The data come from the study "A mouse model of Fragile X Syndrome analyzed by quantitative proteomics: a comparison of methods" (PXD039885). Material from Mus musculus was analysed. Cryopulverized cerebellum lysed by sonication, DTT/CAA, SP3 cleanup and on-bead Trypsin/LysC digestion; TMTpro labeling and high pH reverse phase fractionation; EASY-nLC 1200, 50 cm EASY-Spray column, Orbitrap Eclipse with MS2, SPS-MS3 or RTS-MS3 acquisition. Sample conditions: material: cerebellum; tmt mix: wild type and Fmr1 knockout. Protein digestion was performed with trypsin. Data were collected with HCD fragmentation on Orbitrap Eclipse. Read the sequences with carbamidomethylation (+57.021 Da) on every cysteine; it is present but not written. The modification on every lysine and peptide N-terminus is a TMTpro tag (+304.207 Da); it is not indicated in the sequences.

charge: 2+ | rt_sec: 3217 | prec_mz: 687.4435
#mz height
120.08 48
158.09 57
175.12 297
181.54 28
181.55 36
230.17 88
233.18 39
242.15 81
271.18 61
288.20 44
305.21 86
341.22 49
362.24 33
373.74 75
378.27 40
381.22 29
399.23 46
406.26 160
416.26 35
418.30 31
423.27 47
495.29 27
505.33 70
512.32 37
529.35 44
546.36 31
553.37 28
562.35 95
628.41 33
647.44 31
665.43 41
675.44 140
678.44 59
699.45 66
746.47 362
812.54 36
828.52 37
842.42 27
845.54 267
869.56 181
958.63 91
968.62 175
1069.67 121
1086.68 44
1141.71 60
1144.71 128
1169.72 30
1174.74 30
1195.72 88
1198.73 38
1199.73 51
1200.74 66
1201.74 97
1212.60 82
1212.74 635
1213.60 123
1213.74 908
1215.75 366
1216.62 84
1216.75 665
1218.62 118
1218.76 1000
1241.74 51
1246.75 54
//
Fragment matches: [(175.12, "y1 +R"), (288.20, "y2 +L"), (416.26, "y3 +Q"), (529.35, "y4 +L"), (628.41, "y5 +V"), (699.45, "y6 +A"), (812.54, "y7 +L"), (869.56, "y8 +G"), (968.62, "y9 +V"), (406.26, "b1 +T"), (505.33, "b2 +V"), (562.35, "b3 +G"), (675.44, "b4 +L"), (746.47, "b5 +A"), (845.54, "b6 +V"), (958.63, "b7 +L"), (1086.68, "b8 +Q"), (158.09, "y1-NH3"), (271.18, "y2-NH3"), (399.23, "y3-NH3"), (512.32, "y4-NH3"), (378.27, "a1"), (647.44, "a4"), (678.44, "parent-H2O^2"), (242.15, "GLA internal"), (341.22, "VLQ internal"), (305.21, "whole tag")]
Likeliest peptide: TVGLAVLQLR
Reliability: confident
PTMs: only the fixed ones
Formula: C56[13C]7H113N15[15N]2O16
Monoisotopic mass: 1372.8727 Da
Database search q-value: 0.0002
Source protein: Protein unc-13 homolog A (Unc13a, Q4KUS2)
Protein positions: 1641-1650
Protein's organism: Mus musculus
Stretches of unproven order: none